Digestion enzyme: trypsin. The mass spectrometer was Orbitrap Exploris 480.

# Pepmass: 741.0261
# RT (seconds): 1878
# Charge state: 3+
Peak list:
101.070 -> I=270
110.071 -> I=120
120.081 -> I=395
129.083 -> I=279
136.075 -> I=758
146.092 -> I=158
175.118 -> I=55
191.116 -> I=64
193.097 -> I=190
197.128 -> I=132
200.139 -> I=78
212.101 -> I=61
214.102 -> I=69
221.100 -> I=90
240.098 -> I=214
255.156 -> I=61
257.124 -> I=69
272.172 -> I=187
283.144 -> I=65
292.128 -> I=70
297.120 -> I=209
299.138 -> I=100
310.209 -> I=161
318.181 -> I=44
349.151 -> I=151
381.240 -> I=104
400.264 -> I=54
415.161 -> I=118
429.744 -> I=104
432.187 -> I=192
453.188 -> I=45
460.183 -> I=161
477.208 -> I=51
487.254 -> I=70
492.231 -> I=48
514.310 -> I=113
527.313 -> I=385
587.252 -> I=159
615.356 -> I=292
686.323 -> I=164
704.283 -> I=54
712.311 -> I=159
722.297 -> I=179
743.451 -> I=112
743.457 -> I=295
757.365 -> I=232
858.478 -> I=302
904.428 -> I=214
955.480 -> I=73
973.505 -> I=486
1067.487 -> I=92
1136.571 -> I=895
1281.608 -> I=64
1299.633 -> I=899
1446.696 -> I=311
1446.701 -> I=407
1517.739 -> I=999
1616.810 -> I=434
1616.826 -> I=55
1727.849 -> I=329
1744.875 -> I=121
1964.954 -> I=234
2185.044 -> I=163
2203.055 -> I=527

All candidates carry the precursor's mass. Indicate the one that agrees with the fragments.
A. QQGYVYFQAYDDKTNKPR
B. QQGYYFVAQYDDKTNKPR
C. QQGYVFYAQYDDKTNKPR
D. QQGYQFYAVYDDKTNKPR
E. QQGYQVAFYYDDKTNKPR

E

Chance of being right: 0.99
Peak labels:
1517.74,y(12)
1299.63,y(10)
1136.57,y(9)
136.08,immonium Y
973.51,y(8)
1616.81,y(13)
1446.70,y(11)
120.08,immonium F
1727.85,y(14)-NH3
858.48,y(7)
615.36,y(5)
101.07,a(1)
1964.95,y(16)
757.37,b(7)-H2O
904.43,b(8)-H2O
240.10,b(2)-NH3
297.12,b(3)-NH3
272.17,y(2)
686.32,b(6)-H2O
460.18,b(4)-NH3
587.25,b(5)-H2O
349.15,int QGY
1744.88,y(14)
514.31,y(4)
743.45,y(6)
429.74,y(7)++
1067.49,b(9)-H2O
487.25,y(8)++
292.13,int YQ
257.12,b(2)
175.12,y(1)
400.26,y(3)
477.21,b(4)
318.18,int VAF